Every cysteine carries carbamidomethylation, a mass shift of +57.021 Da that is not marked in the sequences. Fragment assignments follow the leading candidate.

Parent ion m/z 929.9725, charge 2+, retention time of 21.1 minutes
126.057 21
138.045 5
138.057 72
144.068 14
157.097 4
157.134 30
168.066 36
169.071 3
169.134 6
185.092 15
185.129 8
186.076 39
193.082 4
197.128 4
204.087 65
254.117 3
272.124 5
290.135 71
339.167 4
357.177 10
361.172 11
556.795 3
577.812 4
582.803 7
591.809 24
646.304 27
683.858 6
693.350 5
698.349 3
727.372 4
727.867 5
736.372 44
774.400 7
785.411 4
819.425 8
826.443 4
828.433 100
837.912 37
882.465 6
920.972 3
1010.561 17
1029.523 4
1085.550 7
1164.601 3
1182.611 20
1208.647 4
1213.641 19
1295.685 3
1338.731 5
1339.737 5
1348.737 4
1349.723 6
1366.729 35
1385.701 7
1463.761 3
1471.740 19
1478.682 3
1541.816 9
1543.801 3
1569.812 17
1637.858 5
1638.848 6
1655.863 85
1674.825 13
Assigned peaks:
- y2+ +SS, 193.082
- y3+ +P, 290.135
- y4+ +A, 361.172
- y7+ +PTS, 646.304
- y8+ +K, 774.400
- y14+, 1471.740
- y14++, 736.372
- b2+ +AI, 185.129
- b8+, 882.465
- b9+ +K, 1010.561
- b12+ +PTS, 1295.685
- b13+ +A, 1366.729
- y3-H2O+, 272.124
- y14-H2O++, 727.372
- y14-NH3++, 727.867
- a2+, 157.134
- a13+, 1338.731
- oxonium HexNAc fragment, 138.057
- oxonium HexNAc fragment, 144.068
- oxonium HexNAc-2H2O, 168.066
- oxonium HexNAc-H2O, 186.076
- oxonium HexNAc, 204.087
- Y0++, 828.433
- Y0+, 1655.863
- internal PS-CO, 157.097
- internal PV-CO, 169.134
- internal PS, 185.092
- internal PV, 197.128
- internal PTSA, 357.177
- internal PVSREE, 698.349
- a13+ iso1, 1339.737
Likeliest peptide: AIPVSREEKPTSAPSS with O-linked sugar of composition HexNAc1 (+203.079 Da) (unlocalised)
Chance of being right: 90%
Other contenders: none in contention

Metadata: Taxonomy: Homo sapiens. The sample: material: lens fiber cells; extract: urea-insoluble fraction. The sample was digested using trypsin. The peptide ions were fragmented by HCD; the mass spectrometer was Q Exactive.